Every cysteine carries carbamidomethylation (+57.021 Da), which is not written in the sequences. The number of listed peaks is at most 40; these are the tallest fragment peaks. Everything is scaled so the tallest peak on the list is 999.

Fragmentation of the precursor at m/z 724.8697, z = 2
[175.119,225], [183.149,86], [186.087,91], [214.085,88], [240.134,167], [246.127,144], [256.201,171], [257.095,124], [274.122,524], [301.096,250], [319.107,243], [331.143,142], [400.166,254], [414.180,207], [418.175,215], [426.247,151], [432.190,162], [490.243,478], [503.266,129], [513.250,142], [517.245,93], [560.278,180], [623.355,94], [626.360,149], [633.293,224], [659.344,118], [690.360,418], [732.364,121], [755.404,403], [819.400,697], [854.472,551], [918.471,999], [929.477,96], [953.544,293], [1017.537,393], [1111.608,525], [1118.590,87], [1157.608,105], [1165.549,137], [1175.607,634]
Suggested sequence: ICGTVVESLPM[Oxidation]AR
Probability: 0.90
Modified residues: oxidation on M11 | Formula: C60H105N17O20S2 | Share of listed intensity explained: 78% | Bond coverage: 8 of 12 | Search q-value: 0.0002 | Neutral mass: 1447.725 Da | Residues whose order the peaks leave open: I1-C2, S8-L9, P10-A12
Explained peaks: 918.471 y8, 819.400 y7, 1175.607 y11, 854.472 y8-CH4SO, 1111.608 y11-CH4SO, 274.122 b2, 490.243 y4, 690.360 y6, 755.404 y7-CH4SO, 1017.537 y9, 953.544 y9-CH4SO, 301.096 internal CGT-H2O, 319.107 internal CGT, 175.119 y1, 418.175 internal CGTV, 414.180 b4-H2O, 432.190 b4, 426.247 y4-CH4SO, 626.360 y6-CH4SO, 246.127 a2, 513.250 b5-H2O, 331.143 b3, 1118.590 y10

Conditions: The sample was obtained from Nicotiana benthamiana. Conditions of this sample: material: leaf; treatment: biotin labelling; time: 30 min; extract: streptavidin enrichment of biotinylated proteins. Protein cleavage by trypsin. Run on Q Exactive, fragmented with HCD.